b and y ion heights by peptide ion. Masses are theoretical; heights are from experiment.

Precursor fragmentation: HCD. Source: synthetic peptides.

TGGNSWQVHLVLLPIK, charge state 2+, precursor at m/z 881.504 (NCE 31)
```
x 147.113, h 26.0, assignment y(1)
x 159.076, h 6.0, assignment b(2)
x 216.098, h 2.0, assignment b(3)
x 260.197, h 9.0, assignment y(2)
x 330.141, h 7.0, assignment b(4)
x 357.250, h 100.0, assignment y(3)
x 417.173, h 8.0, assignment b(5)
x 470.334, h 22.0, assignment y(4)
x 540.765, h 5.0, assignment b(10)(2+)
x 583.418, h 13.0, assignment y(5)
x 590.299, h 7.0, assignment b(11)(2+)
x 603.252, h 2.0, assignment b(6)
x 646.841, h 10.0, assignment b(12)(2+)
x 673.421, h 6.0, assignment y(11)(2+)
x 682.486, h 10.0, assignment y(6)
x 716.937, h 6.0, assignment y(12)(2+)
x 731.311, h 4.0, assignment b(7)
x 751.909, h 3.0, assignment b(14)(2+)
x 773.959, h 2.0, assignment y(13)(2+)
x 795.570, h 9.0, assignment y(7)
x 802.470, h 8.0, assignment y(14)(2+)
x 830.379, h 7.0, assignment b(8)
x 830.980, h 2.0, assignment y(15)(2+)
x 932.629, h 34.0, assignment y(8)
x 967.438, h 17.0, assignment b(9)
x 1031.698, h 22.0, assignment y(9)
x 1080.522, h 25.0, assignment b(10)
x 1159.756, h 19.0, assignment y(10)
x 1179.591, h 22.0, assignment b(11)
x 1292.675, h 33.0, assignment b(12)
x 1345.835, h 10.0, assignment y(11)
x 1405.759, h 32.0, assignment b(13)
x 1432.867, h 4.0, assignment y(12)
```

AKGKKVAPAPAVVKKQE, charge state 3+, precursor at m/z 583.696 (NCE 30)
```
x 148.060, h 3.0, assignment y(1)
x 200.139, h 10.0, assignment b(2)
x 276.119, h 5.0, assignment y(2)
x 316.192, h 2.0, assignment y(5)(2+)
x 342.232, h 3.0, assignment b(7)(2+)
x 365.727, h 5.0, assignment y(6)(2+)
x 385.256, h 6.0, assignment b(4)
x 390.758, h 13.0, assignment b(8)(2+)
x 401.245, h 2.0, assignment y(7)(2+)
x 404.214, h 9.0, assignment y(3)
x 426.277, h 38.0, assignment b(9)(2+)
x 449.771, h 100.0, assignment y(8)(2+)
x 474.803, h 12.0, assignment b(10)(2+)
x 510.322, h 20.0, assignment b(11)(2+)
x 513.351, h 3.0, assignment b(5)
x 532.309, h 11.0, assignment y(4)
x 533.816, h 10.0, assignment y(10)(2+)
x 559.856, h 16.0, assignment b(12)(2+)
x 569.335, h 6.0, assignment y(11)(2+)
x 609.390, h 6.0, assignment b(13)(2+)
x 612.419, h 4.0, assignment b(6)
x 618.869, h 3.0, assignment y(12)(2+)
x 631.377, h 21.0, assignment y(5)
x 673.438, h 1.0, assignment b(14)(2+)
x 682.917, h 8.0, assignment y(13)(2+)
x 683.456, h 17.0, assignment b(7)
x 730.446, h 18.0, assignment y(6)
x 737.485, h 4.0, assignment b(15)(2+)
x 746.964, h 2.0, assignment y(14)(2+)
x 775.475, h 20.0, assignment y(15)(2+)
x 780.509, h 3.0, assignment b(8)
x 801.483, h 16.0, assignment y(7)
x 851.546, h 41.0, assignment b(9)
x 898.536, h 28.0, assignment y(8)
x 969.573, h 4.0, assignment y(9)
x 1019.636, h 3.0, assignment b(11)
x 1066.625, h 4.0, assignment y(10)
x 1217.773, h 1.0, assignment b(13)
```

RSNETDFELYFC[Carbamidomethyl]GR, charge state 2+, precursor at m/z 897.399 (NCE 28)
```
x 175.119, h 8.0, assignment y(1)
x 244.140, h 3.0, assignment b(2)
x 392.171, h 3.0, assignment y(3)
x 487.226, h 14.0, assignment b(4)
x 539.240, h 3.0, assignment y(4)
x 628.283, h 4.0, assignment b(10)(2+)
x 702.303, h 8.0, assignment y(5)
x 703.301, h 100.0, assignment b(6)
x 815.387, h 21.0, assignment y(6)
x 850.369, h 5.0, assignment b(7)
x 944.429, h 3.0, assignment y(7)
x 979.412, h 24.0, assignment b(8)
x 1091.498, h 79.0, assignment y(8)
x 1092.496, h 53.0, assignment b(9)
x 1206.525, h 6.0, assignment y(9)
x 1255.559, h 15.0, assignment b(10)
x 1307.573, h 15.0, assignment y(10)
x 1402.627, h 10.0, assignment b(11)
x 1436.615, h 4.0, assignment y(11)
x 1550.658, h 3.0, assignment y(12)
x 1562.658, h 3.0, assignment b(12)
x 1619.679, h 7.0, assignment b(13)
x 1637.690, h 14.0, assignment y(13)
```

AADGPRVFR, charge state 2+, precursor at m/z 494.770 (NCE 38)
```
x 143.081, h 9.0, assignment b(2)
x 175.119, h 32.0, assignment y(1)
x 258.108, h 3.0, assignment b(3)
x 322.187, h 5.0, assignment y(2)
x 337.708, h 2.0, assignment y(5)(2+)
x 366.219, h 100.0, assignment y(6)(2+)
x 421.256, h 8.0, assignment y(3)
x 423.733, h 2.0, assignment y(7)(2+)
x 459.251, h 2.0, assignment y(8)(2+)
x 568.284, h 2.0, assignment b(6)
x 667.352, h 2.0, assignment b(7)
x 814.421, h 3.0, assignment b(8)
```

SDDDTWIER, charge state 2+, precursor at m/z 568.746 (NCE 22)
```
x 175.119, h 18.0, assignment y(1)
x 203.066, h 67.0, assignment b(2)
x 304.162, h 35.0, assignment y(2)
x 318.093, h 30.0, assignment b(3)
x 417.246, h 52.0, assignment y(3)
x 433.120, h 26.0, assignment b(4)
x 467.717, h 5.0, assignment y(7)(2+)
x 525.230, h 5.0, assignment y(8)(2+)
x 534.168, h 28.0, assignment b(5)
x 603.325, h 74.0, assignment y(4)
x 704.373, h 50.0, assignment y(5)
x 720.247, h 13.0, assignment b(6)
x 819.400, h 38.0, assignment y(6)
x 833.331, h 4.0, assignment b(7)
x 934.427, h 100.0, assignment y(7)
x 962.374, h 3.0, assignment b(8)
x 1049.453, h 7.0, assignment y(8)
```